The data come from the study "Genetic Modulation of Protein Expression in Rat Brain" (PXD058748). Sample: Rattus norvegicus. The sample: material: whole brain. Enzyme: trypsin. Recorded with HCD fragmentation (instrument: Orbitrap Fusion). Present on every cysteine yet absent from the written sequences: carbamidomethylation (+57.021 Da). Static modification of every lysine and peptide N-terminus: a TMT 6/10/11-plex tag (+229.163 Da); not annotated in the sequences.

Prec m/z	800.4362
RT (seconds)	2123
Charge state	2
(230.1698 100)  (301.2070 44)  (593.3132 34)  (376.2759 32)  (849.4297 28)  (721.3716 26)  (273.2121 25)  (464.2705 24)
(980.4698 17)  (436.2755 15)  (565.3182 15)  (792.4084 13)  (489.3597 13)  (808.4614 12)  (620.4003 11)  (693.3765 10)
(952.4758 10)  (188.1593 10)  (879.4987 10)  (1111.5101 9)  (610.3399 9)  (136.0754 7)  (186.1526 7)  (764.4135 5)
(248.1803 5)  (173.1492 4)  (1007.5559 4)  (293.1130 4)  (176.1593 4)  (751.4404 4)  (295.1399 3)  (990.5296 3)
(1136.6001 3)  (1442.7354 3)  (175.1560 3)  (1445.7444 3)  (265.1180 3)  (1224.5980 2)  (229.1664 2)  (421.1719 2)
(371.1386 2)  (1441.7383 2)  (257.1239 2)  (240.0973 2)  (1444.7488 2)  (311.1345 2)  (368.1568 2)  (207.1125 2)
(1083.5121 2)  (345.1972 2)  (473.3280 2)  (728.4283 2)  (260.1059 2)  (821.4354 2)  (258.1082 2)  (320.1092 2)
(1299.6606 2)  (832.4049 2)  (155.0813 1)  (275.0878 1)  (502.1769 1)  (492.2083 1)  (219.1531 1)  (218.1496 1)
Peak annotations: 136.08 = Imm-Y | 230.17 = cleaved tag | 240.10 = internal EQ-18 | 257.12 = internal QAG | 258.11 = internal EQ | 260.11 = internal AGM | 265.12 = internal YE-28 | 273.21 = a1 | 293.11 = internal YE | 301.21 = b1 | 320.11 = internal GMM | 376.28 = y1 | 421.17 = internal YEQ | 436.28 = a2 | 464.27 = b2 | 489.36 = y2 | 492.21 = internal YEQA | 565.32 = a3 | 593.31 = b3 | 620.40 = y3 | 693.38 = a4 | 721.37 = b4 | 751.44 = y4 | 764.41 = a5 | 792.41 = b5 | 808.46 = y5 | 821.44 = a6 | 832.40 = b6-17 | 849.43 = b6 | 879.50 = y6 | 952.48 = a7 | 980.47 = b7 | 990.53 = y7-17 | 1007.56 = y7 | 1083.51 = a8 | 1111.51 = b8 | 1136.60 = y8 | 1224.60 = b9 | 1299.66 = y9
Ranked matches:
1. AYEQAGMMLK - 99%
PTMs: only the fixed ones
Elemental formula: C65[13C]8H120N14[15N]2O19S2
Explained intensity: 87%
Bond coverage: 9 of 9
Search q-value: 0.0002